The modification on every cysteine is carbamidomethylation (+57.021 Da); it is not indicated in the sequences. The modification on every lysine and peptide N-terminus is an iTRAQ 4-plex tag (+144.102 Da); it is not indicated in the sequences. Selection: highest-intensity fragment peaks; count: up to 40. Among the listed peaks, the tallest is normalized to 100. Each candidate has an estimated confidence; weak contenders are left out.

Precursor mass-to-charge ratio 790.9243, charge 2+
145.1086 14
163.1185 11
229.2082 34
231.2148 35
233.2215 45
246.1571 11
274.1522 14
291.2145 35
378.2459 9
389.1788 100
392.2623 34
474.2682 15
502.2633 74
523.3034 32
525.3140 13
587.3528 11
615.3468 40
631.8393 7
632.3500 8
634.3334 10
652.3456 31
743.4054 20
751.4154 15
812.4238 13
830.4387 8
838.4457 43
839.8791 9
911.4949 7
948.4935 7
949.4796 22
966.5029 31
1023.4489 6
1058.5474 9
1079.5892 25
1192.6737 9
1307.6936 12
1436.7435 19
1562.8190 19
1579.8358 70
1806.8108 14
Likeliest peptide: EDLLQSVEMTK (prob. 99%)
PTMs: only the fixed ones; Molecular formula: C62[13C]6H117N15[15N]2O23S; Theoretical neutral mass: 1579.8371 Da; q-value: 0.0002; Organism: Neisseria gonorrhoeae; Measured neutral mass: 1579.834 Da; Residues whose order the peaks leave open: none
Fragment ions:
145.1086 14 tag ion
163.1185 11 unknown
229.2082 34 unknown
231.2148 35 unknown
233.2215 45 unknown
246.1571 11 a1
274.1522 14 b1
291.2145 35 y1
378.2459 9 unknown
389.1788 100 b2
392.2623 34 y2
474.2682 15 a3
502.2633 74 b3
523.3034 32 y3
525.3140 13 unknown
587.3528 11 a4
615.3468 40 b4
631.8393 7 unknown
632.3500 8 unknown
634.3334 10 y4-H2O
652.3456 31 y4
743.4054 20 b5
751.4154 15 y5
812.4238 13 b6-H2O
830.4387 8 b6
838.4457 43 y6
839.8791 9 unknown
911.4949 7 b7-H2O
948.4935 7 y7-H2O
949.4796 22 y7-NH3
966.5029 31 y7
1023.4489 6 unknown
1058.5474 9 b8
1079.5892 25 y8
1192.6737 9 y9
1307.6936 12 y10
1436.7435 19 unknown
1562.8190 19 unknown
1579.8358 70 unknown
1806.8108 14 unknown

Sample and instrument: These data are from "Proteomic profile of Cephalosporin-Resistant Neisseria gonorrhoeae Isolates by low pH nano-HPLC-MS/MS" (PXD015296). The sample was sourced from Neisseria gonorrhoeae. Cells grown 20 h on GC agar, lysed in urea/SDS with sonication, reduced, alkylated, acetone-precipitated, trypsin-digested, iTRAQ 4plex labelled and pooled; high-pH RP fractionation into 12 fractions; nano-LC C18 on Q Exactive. Recorded for this sample: material: cells; medium: GC agar; time: 20 h growth; extract: whole-cell lysate, tryptic peptides; itraq channels: reference strain ATCC 49226 (114) and three cephalosporin-resistant clinical isolates (115, 116, 117). enzyme=trypsin. The peptides were measured on Q Exactive.